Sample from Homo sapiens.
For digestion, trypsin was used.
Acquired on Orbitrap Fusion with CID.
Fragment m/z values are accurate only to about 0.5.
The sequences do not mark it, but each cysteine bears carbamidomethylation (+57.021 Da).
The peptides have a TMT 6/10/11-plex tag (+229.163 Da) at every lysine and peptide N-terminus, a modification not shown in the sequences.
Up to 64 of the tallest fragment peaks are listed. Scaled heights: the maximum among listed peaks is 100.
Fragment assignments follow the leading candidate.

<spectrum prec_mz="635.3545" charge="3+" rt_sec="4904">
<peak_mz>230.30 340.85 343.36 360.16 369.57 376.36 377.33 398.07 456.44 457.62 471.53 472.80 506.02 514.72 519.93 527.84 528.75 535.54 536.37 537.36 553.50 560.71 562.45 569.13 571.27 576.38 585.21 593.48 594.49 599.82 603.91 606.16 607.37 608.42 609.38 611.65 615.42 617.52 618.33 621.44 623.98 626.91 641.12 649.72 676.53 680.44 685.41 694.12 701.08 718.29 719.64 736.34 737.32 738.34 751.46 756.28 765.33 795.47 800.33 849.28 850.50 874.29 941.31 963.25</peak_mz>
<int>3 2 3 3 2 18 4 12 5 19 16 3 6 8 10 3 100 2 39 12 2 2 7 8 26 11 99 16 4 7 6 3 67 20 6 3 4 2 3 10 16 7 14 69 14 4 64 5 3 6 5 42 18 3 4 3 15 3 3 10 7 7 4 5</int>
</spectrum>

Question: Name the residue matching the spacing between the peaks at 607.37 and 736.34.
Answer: The peaks are 128.97 apart, matching glutamate (E) with residue mass 129.04.

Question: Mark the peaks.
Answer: 376.36 y1, 536.37 y2, 607.37 y3, 736.34 y4, 849.28 y5, 343.36 b1, 456.44 b2, 593.48 b3, 680.44 b4, 398.07 b6²⁺, 471.53 b7²⁺, 528.75 b8²⁺, 585.21 b9²⁺, 649.72 b10²⁺, 765.33 b12²⁺, 377.33 y1 isotope, 537.36 y2 isotope, 594.49 b3 isotope, 608.42 y3 isotope

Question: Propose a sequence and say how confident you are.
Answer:
* IIHSGGFNLEACK, very strong

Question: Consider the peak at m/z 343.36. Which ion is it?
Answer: For m/z 343.36, the assignment is b1: the first residue (I), charge 1+.

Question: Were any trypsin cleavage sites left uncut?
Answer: Missed cleavages: none.

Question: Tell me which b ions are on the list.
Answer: b1, b2, b3, b4, b6, b7, b8, b9, b10 and b12.

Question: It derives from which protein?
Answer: Guanine nucleotide-binding protein G(z) subunit alpha (GNAZ, P19086), residues 55 to 67.